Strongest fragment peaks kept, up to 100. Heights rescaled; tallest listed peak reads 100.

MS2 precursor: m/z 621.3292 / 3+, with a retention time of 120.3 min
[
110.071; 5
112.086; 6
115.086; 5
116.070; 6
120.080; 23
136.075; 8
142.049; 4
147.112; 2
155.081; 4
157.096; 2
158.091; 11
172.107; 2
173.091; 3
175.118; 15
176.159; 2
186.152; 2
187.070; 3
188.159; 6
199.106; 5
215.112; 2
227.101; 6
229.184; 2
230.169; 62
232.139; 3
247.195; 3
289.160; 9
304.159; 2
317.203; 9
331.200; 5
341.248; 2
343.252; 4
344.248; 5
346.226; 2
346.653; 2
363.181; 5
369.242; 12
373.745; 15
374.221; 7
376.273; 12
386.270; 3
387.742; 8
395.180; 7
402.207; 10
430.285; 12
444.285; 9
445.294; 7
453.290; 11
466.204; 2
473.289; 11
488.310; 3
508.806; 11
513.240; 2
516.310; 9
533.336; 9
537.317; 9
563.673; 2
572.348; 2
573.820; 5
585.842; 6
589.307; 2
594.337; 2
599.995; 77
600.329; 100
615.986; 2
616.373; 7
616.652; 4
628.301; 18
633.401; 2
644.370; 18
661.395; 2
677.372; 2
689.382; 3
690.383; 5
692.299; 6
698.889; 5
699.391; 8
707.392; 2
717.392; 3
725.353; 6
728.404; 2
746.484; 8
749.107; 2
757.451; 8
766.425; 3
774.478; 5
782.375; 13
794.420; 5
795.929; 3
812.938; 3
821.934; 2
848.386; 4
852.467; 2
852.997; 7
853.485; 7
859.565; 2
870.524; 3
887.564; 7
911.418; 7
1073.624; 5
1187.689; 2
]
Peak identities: y_1 175.118, y_2 232.139, y_4 466.204, y_6 692.299, y_6++ 346.653, y_7++ 395.180, b_1 386.270, b_2 533.336, b_3 661.395, b_3++ 331.200, b_4 774.478, b_4++ 387.742, b_5 887.564, b_5++ 444.285, b_6++ 508.806, b_7 1073.624, b_7++ 537.317, b_8++ 585.842, b_10++ 698.889, y_1-NH3 158.091, y_2-NH3 215.112, y_4-CH4SO 402.207, y_6-CH4SO 628.301, y_7-CH4SO 725.353, y_7-CH4SO++ 363.181, y_8-CH4SO 782.375, y_9-CH4SO 911.418, b_2-NH3 516.310, b_3-NH3 644.370, b_4-NH3 757.451, a_3 633.401, a_4 746.484, a_5 859.565, prec-CH4SO+++ 599.995, immonium R-NH3 112.086, immonium F 120.080, whole tag 230.169, prec-CH4SO+++ isotope 600.329, b_10++ isotope 699.391
Candidate: (tmt)-RFQILEGPPESM(ox)GR
Confidence: 50%
Could also be: (tmt)-RFQLLEGPPESM(ox)GR (50%)
The sequence fits with Ile and with Leu.
Precursor neutral mass: 1860.966 Da

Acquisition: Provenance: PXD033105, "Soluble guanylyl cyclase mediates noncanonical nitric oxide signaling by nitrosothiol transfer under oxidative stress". Species in the dataset: Mus musculus and Rattus norvegicus. Peptides were produced with trypsin as the protease. Mass spectrometer: Q Exactive HF.